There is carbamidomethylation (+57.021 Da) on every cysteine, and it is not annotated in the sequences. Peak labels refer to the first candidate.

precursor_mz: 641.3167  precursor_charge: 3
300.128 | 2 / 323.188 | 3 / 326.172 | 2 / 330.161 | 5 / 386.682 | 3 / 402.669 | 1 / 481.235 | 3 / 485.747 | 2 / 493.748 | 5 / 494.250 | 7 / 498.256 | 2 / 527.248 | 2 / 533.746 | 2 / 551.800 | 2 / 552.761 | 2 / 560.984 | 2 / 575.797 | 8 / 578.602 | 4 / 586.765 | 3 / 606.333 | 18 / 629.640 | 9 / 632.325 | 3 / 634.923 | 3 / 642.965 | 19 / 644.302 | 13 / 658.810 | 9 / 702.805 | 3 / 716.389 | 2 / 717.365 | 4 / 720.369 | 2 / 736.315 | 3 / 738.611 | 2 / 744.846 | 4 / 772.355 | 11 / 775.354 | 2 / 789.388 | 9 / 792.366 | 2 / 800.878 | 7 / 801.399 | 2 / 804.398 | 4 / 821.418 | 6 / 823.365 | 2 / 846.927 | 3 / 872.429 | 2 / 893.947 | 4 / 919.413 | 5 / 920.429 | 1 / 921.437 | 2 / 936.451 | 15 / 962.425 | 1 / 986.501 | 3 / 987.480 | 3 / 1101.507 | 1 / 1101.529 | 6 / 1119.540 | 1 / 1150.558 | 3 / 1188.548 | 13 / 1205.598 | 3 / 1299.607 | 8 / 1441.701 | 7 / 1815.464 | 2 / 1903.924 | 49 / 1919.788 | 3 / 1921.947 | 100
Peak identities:
- 606.333: y5
- 821.418: y7
- 936.451: y8
- 575.797: y9^2
- 1441.701: y11
- 481.235: b4
- 644.302: b5
- 772.355: b6
- 386.682: b6^2
- 986.501: b7
- 493.748: b7^2
- 1101.529: b8
- 1188.548: b9
- 658.810: b10^2
- 800.878: b13^2
- 717.365: y6-17
- 804.398: y7-17
- 919.413: y8-17
- 792.366: b13-17^2
- 300.128: internal-QGN
Proposed peptide: HETLYQK(+86.04)DSQGNLFR (probable)
Chemical formula: C84H128N24O28; Precursor mass error: -2.5 ppm; Cleavages seen: 8 of 14; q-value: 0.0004; Taxon: Mus musculus; Neutral mass: 1920.928 Da; Residues the ladder does not order: H1-L4, G11-L13, F14-R15

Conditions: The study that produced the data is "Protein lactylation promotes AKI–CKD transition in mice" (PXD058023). The analysed material came from Mus musculus. Sample details: material: kidney. The protein sample was treated with trypsin for digestion. Spectrometer: timsTOF Pro. Multiply charged fragments may be listed at their singly charged m/z, since the data were charge-deconvoluted.